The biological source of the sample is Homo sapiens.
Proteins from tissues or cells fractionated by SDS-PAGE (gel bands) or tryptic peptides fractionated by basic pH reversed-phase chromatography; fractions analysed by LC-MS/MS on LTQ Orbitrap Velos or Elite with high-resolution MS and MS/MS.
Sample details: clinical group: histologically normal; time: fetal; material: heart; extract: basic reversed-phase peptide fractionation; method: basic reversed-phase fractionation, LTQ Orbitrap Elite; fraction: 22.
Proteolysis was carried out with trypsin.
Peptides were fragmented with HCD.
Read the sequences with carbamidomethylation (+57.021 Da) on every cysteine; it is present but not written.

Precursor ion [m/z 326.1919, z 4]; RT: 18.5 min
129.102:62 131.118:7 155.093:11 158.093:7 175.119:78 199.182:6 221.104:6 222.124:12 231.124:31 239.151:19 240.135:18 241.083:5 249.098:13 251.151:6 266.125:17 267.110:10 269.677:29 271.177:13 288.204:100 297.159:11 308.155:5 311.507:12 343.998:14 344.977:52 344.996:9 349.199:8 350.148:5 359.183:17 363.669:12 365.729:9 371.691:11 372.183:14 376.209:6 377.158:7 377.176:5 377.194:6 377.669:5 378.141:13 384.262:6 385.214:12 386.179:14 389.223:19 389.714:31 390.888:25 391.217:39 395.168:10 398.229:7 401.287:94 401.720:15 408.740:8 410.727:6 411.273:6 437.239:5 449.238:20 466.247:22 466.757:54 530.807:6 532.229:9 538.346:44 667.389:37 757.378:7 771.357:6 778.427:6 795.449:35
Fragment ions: [(175.119, "y1"), (288.204, "y2"), (401.287, "y3"), (538.346, "y4"), (269.677, "y4^2"), (667.389, "y5"), (795.449, "y6"), (398.229, "y6^2"), (466.757, "y7^2"), (311.507, "y7^3"), (530.807, "y8^2"), (158.093, "y1-NH3"), (271.177, "y2-NH3"), (384.262, "y3-NH3"), (778.427, "y6-NH3"), (389.223, "y6-H2O^2"), (389.714, "y6-NH3^2"), (249.098, "int. EH-H2O"), (251.151, "int. HI"), (266.125, "int. HQ"), (267.110, "int. EH"), (377.158, "int. HQE-H2O"), (395.168, "int. HQE"), (532.229, "int. HQEH")]
Shortlist:
1. IQKHQEHILR (prob. 0.99)
Mods: none; Formula: C57H96N20O15; Calculated mass: 1300.7364 Da; Precursor mass error: +1.6 ppm; Cleavages seen: 8 of 9; Protein: Transcription intermediary factor 1-beta (TRIM28, Q13263); Protein's organism: Homo sapiens; Precursor neutral mass: 1300.738 Da